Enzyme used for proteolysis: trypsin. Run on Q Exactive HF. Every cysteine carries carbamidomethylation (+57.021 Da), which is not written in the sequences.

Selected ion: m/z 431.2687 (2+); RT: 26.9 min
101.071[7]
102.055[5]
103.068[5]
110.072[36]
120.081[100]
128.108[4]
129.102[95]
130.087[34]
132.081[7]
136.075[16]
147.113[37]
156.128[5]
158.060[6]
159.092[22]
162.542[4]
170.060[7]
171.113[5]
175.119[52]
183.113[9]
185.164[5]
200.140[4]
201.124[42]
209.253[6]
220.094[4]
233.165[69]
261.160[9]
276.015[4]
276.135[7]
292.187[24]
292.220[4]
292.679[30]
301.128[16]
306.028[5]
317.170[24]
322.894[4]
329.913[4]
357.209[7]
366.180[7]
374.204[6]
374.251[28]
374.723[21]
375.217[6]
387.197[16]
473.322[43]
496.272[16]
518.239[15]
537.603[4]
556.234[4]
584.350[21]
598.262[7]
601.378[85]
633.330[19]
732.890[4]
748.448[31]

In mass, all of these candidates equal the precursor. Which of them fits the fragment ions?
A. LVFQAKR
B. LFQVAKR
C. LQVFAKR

B
Series b and y, matched ions: 4 for A, 7 for B and 5 for C.

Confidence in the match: 95%
Fragment ions:
  101.071 Imm-Q
  120.081 Imm-F
  171.113 VA internal
  175.119 y1
  200.140 AK internal
  233.165 a2
  261.160 b2
  276.135 FQ internal
  292.679 y5-NH3^2+
  374.251 y3
  374.723 y6^2+
  473.322 y4
  584.350 y5-NH3
  601.378 y5
  748.448 y6